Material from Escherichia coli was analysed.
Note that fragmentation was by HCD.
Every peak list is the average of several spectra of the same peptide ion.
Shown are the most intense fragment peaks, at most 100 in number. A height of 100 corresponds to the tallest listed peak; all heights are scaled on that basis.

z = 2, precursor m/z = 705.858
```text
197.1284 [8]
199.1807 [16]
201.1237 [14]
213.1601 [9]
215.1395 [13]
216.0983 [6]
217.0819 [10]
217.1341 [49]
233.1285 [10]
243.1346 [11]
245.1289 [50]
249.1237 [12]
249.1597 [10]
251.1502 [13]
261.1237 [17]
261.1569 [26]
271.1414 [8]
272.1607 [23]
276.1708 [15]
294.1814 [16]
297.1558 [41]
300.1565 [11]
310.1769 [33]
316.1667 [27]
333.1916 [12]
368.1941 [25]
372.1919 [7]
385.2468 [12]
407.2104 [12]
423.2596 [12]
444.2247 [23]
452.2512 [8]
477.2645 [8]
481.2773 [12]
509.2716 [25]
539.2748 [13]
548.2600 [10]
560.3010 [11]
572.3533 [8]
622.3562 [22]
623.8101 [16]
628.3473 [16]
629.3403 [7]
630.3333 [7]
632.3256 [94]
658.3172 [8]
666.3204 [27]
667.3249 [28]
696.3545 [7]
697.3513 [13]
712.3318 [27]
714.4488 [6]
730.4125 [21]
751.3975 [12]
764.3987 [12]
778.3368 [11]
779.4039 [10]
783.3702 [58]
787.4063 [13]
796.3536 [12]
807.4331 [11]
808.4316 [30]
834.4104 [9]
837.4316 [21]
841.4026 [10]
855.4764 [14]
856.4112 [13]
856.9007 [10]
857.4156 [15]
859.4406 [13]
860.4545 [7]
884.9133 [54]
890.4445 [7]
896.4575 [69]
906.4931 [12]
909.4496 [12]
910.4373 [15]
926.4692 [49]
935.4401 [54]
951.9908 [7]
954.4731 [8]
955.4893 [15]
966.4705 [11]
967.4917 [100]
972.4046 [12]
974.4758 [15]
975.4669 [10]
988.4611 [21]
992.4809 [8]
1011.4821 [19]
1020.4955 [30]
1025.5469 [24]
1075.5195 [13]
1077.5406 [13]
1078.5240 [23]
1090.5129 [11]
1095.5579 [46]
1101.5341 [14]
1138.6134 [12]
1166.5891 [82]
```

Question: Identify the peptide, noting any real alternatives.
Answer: FPAQALAC(cam)ELYK (confidence 0.99)

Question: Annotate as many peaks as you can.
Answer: {"int EL-CO": 215.1395, "a2": 217.1341, "int EL": 243.1346, "b2": 245.1289, "int AQA": 271.1414, "int PAQ": 297.1558, "y2": 310.1769, "b3": 316.1667, "int PAQA": 368.1941, "y3": 423.2596, "b4": 444.2247, "int PAQAL": 481.2773, "y9-H2O^2+": 539.2748, "y11-NH3^2+": 623.8101, "b6": 628.3473, "b6 isotope": 629.3403, "y11^2+": 632.3256, "p-NH3^2+": 697.3513, "y5": 712.3318, "y6": 783.3702, "b8-H2O": 841.4026, "y7": 896.4575, "y8": 967.4917, "b9": 988.4611, "y9-H2O": 1077.5406, "y9-NH3": 1078.5240, "y9": 1095.5579, "b10": 1101.5341, "y10": 1166.5891}

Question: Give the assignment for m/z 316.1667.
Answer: The ion at m/z 316.1667 is b3, corresponding to the first 3 residues (FPA), charge 1+.

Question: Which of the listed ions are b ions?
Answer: b2, b3, b4, b6, b9 and b10.